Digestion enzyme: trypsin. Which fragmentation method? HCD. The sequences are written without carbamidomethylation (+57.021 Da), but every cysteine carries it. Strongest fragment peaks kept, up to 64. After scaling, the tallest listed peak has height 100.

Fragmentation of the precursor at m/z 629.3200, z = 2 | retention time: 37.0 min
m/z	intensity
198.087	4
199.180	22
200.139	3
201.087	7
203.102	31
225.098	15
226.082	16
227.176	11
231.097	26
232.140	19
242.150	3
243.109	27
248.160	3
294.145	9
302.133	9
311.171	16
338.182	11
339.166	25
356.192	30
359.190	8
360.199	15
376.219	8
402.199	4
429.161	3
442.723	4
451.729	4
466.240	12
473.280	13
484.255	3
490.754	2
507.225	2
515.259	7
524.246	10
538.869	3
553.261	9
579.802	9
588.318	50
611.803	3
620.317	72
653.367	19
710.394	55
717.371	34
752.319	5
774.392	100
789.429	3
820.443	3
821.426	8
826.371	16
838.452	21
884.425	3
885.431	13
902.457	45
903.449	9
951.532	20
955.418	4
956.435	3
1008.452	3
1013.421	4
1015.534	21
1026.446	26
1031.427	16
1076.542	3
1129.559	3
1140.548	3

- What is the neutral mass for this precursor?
  The m/z less the proton mass (1.00728), all multiplied by 2, is 1256.625 Da.

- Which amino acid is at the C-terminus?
  R = arginine.

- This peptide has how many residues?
  Number of residues: 11.

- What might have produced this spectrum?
  QNLQGPM(ox)LQGR
Estimated confidence: secure

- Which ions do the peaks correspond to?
  774.392 [y7] | 620.317 [y5] | 710.394 [y7-CH4SO] | 902.457 [y8] | 717.371 [y6] | 356.192 [b3] | 243.109 [b2] | 339.166 [b3-NH3] | 1015.534 [y9] | 838.452 [y8-CH4SO] | 951.532 [y9-CH4SO] | 232.140 [y2] | 653.367 [y6-CH4SO] | 226.082 [b2-NH3] | 225.098 [b2-H2O] | 360.199 [y3] | 885.431 [y8-NH3] | 473.280 [y4] | 466.240 [b4-H2O] | 338.182 [b3-H2O] | 524.246 [b5-NH3] | 359.190 [y6++] | 451.729 [y8++] | 242.150 [internal LQ] | 484.255 [b4]

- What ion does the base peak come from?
  m/z 774.392 corresponds to y7, i.e. the last 7 residues (GPMLQGR), charge 1+.

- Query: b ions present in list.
  b2, b3 and b4.

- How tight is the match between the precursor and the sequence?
  With a calculated m/z of 629.3221, the error comes to -3.3 ppm.